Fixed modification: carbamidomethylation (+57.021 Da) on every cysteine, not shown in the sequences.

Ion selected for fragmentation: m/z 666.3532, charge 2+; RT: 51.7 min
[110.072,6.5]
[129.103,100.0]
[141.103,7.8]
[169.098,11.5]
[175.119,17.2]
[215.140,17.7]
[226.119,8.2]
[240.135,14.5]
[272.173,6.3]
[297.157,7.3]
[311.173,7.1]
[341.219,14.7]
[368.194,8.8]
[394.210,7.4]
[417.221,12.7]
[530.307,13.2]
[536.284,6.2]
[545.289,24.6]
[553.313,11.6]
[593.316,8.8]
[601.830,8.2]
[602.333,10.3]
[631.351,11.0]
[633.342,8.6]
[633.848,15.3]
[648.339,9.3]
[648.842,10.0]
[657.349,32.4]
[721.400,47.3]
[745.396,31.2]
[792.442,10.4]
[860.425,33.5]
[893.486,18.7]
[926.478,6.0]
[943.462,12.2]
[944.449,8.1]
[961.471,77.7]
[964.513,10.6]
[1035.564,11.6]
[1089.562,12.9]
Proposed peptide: ELKTDNTLNQR - 0.99
Chemical formula: C54H94N18O21
Monoisotopic mass: 1330.6841 Da
Intensity explained: 48%
Backbone bonds with an ion: 9 of 10
Protein match: Polypyrimidine tract-binding protein 2 (PTBP2, Q9UKA9)
Residues: 135-145
Order not shown by the fragments: N9-Q10
Annotation:
[110.072,6.5] [unknown]
[129.103,100.0] [unknown]
[141.103,7.8] [unknown]
[169.098,11.5] [unknown]
[175.119,17.2] [y1+]
[215.140,17.7] [a2+]
[226.119,8.2] [unknown]
[240.135,14.5] [unknown]
[272.173,6.3] [unknown]
[297.157,7.3] [unknown]
[311.173,7.1] [unknown]
[341.219,14.7] [unknown]
[368.194,8.8] [unknown]
[394.210,7.4] [unknown]
[417.221,12.7] [y3+]
[530.307,13.2] [y4+]
[536.284,6.2] [y9-H2O++]
[545.289,24.6] [y9++]
[553.313,11.6] [unknown]
[593.316,8.8] [y10-NH3++]
[601.830,8.2] [y10++]
[602.333,10.3] [y10++ 13C]
[631.351,11.0] [y5+]
[633.342,8.6] [unknown]
[633.848,15.3] [unknown]
[648.339,9.3] [unknown]
[648.842,10.0] [unknown]
[657.349,32.4] [precursor-H2O++]
[721.400,47.3] [unknown]
[745.396,31.2] [y6+]
[792.442,10.4] [unknown]
[860.425,33.5] [y7+]
[893.486,18.7] [unknown]
[926.478,6.0] [unknown]
[943.462,12.2] [y8-H2O+]
[944.449,8.1] [y8-NH3+]
[961.471,77.7] [y8+]
[964.513,10.6] [unknown]
[1035.564,11.6] [unknown]
[1089.562,12.9] [y9+]

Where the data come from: The biological material was derived from Homo sapiens. Conditions of this sample: material: cell line; strain: PEO1. The peptides come from proteins digested with trypsin. Peptides were fragmented with HCD.